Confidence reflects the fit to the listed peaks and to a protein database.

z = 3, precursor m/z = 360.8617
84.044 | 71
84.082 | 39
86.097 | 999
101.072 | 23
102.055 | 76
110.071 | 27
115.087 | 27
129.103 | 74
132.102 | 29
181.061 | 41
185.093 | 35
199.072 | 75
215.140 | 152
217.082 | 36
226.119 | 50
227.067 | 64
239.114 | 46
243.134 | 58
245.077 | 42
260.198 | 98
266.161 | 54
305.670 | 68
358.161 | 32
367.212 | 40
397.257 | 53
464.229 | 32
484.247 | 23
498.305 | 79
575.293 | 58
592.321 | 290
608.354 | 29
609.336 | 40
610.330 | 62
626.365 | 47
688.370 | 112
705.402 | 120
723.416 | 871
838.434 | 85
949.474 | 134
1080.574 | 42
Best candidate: ELDRGYKSI
Probability: 0.35
Next best: none of these, probability 0.65
Ion assignments: 84.044 is imm. E-18 | 84.082 is imm. K-17 | 86.097 is imm. L/I | 102.055 is a1 | 132.102 is y1 | 215.140 is a2 | 243.134 is b2 | 358.161 is b3 | 705.402 is y6-18 | 723.416 is y6 | 949.474 is b8 | 1080.574 is parent

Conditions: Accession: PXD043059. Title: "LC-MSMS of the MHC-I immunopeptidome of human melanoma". This sample is of Homo sapiens origin. The sample: extract: MHC class I immunoprecipitated peptides. Protease digestion: not performed. The mass spectrometer was orbitrap.